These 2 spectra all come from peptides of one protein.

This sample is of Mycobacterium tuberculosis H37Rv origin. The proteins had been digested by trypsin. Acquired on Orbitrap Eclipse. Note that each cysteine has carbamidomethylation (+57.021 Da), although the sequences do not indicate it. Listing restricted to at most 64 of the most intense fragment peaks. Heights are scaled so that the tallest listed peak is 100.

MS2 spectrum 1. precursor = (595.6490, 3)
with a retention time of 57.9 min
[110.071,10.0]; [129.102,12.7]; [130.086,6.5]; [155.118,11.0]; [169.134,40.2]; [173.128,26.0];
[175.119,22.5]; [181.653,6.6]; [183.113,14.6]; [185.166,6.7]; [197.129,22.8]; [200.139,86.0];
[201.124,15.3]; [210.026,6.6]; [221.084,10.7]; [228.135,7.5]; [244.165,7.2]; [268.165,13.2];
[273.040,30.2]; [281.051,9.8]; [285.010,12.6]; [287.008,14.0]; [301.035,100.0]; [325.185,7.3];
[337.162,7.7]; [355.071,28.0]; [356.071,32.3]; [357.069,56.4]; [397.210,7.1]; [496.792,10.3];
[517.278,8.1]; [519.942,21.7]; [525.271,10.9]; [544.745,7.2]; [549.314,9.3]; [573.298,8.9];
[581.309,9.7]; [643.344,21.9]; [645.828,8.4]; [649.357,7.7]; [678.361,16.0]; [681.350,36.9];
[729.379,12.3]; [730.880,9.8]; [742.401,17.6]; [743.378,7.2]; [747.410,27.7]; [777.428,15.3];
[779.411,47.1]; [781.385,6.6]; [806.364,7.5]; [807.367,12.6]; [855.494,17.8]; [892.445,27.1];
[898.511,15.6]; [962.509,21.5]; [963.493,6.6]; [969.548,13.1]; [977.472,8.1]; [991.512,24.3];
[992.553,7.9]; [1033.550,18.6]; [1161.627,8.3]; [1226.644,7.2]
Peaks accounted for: y1 +R at 175.12, y4 +M[Oxidation]VK at 549.31, y5 +E at 678.36, y6 +V at 777.43, y8 +GQ at 962.51, y9 +A at 1033.55, y9++ at 517.28, y10++ +Q at 581.31, y11++ +E at 645.83, y12++ +A at 681.35, y13++ +V at 730.88, y14++ +P at 779.41, y14+++ at 519.94, b2 +NL at 228.14, b3 +P at 325.19, y8-CH4SO at 898.51, y9-CH4SO at 969.55, y11-CH4SO at 1226.64, y14-CH4SO++ at 747.41, a2 at 200.14, int(PVA) at 268.17, int(PVAE) at 397.21, int(PVAEQ) at 525.27
Candidates: {"NLPVAEQAGQVEM[Oxidation]VKR": "99%"}
Apparently also in the isolation window: AQHLVPELER/2 at m/z 596.33, with b3 at 337.16, y5 at 643.34, y7 at 855.49, y8 at 992.55

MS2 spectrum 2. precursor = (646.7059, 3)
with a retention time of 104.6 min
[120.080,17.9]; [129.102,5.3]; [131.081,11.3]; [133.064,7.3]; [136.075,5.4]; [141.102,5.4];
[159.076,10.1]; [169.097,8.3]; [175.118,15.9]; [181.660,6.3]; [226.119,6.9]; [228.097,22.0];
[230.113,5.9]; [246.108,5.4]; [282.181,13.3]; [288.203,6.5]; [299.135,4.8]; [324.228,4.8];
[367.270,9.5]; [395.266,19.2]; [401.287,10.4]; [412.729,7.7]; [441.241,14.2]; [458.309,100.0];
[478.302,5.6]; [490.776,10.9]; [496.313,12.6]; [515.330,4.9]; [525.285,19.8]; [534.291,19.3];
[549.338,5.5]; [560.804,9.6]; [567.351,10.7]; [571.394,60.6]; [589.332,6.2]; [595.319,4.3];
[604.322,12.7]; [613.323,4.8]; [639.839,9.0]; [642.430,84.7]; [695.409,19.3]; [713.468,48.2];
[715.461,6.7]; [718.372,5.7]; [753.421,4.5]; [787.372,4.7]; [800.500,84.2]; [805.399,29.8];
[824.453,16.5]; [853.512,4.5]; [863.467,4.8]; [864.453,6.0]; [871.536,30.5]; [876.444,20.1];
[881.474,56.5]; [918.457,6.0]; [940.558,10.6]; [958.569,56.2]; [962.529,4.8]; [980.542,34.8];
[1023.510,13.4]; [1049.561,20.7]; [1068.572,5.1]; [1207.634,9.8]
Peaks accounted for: y1 +R at 175.12, y2 +L at 288.20, y3 +L at 401.29, y4 +G at 458.31, y5 +L at 571.39, y6 +A at 642.43, y7 +A at 713.47, y8 +S at 800.50, y9 +A at 871.54, y10 +S at 958.57, b2 +AP at 169.10, b3 +L at 282.18, b4 +I at 395.27, b5 +T at 496.31, b6 +A at 567.35, b7 +Q at 695.41, b8 +E at 824.45, b9 +G at 881.47, b10 +V at 980.54, y10-H2O at 940.56, b5-H2O at 478.30, b6-H2O at 549.34, b9-H2O at 863.47, b9-NH3 at 864.45, b10-H2O at 962.53, b11-H2O at 1049.56, b13-H2O at 1207.63, a2 at 141.10, a4 at 367.27, int(SA-CO) at 131.08, int(SA) at 159.08, int(SAS-H2O) at 228.10, int(ASA) at 230.11, int(SAS) at 246.11, int(PLI) at 324.23
Candidates: {"APLITAQEGVSASAALGLLR": "90%", "PALITAQEGVSASAALGLLR": "5%"}

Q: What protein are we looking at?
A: Inosine-5'-monophosphate dehydrogenase (guaB, P9WKI7).

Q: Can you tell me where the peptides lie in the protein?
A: NLPVAEQAGQVEMVKR (109-124), APLITAQEGVSASAALGLLR (192-211).

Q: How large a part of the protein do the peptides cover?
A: 36 of 529 residues covered (7%).